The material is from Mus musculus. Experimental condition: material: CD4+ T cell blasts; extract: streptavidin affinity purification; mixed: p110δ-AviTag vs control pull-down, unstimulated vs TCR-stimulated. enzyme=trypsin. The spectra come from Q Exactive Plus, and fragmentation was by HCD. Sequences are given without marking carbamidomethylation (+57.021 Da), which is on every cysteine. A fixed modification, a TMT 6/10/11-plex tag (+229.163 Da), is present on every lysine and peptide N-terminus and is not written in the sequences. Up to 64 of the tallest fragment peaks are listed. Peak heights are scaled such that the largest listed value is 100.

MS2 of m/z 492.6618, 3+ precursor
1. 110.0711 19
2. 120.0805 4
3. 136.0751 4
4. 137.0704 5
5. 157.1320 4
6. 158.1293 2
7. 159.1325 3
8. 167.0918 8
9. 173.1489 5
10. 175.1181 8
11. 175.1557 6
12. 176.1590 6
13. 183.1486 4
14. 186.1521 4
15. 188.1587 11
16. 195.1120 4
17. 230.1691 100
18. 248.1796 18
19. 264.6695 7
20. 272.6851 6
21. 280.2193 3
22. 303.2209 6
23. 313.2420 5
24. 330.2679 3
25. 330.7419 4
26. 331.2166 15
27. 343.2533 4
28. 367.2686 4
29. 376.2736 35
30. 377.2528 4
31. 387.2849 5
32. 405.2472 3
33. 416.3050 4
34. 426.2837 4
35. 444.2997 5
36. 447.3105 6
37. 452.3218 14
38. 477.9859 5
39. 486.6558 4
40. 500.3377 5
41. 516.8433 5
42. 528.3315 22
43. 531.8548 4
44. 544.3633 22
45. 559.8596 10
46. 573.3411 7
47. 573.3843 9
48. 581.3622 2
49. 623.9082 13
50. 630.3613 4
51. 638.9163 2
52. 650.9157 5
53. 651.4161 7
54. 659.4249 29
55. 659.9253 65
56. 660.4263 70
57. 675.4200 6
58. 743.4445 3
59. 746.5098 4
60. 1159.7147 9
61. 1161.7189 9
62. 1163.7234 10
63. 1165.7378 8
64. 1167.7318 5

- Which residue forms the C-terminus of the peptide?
  K, that is, lysine.

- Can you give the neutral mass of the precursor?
  That works out to 1474.964 Da: (m/z − 1.00728) × 3.

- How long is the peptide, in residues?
  It contains 7 residues.

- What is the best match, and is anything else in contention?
  TIEGLKK, near certain

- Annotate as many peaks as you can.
  376.2736 y1, 367.2686 y2 2+, 452.3218 y4 2+, 516.8433 y5 2+, 573.3843 y6 2+, 331.2166 b1, 444.2997 b2, 573.3411 b3, 630.3613 b4, 743.4445 b5, 303.2209 a1, 416.3050 a2, 486.6558 prec-H2O 3+, 230.1691 tag ion

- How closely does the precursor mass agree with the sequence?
  theoretical_mz=492.6637; error=-3.8 ppm.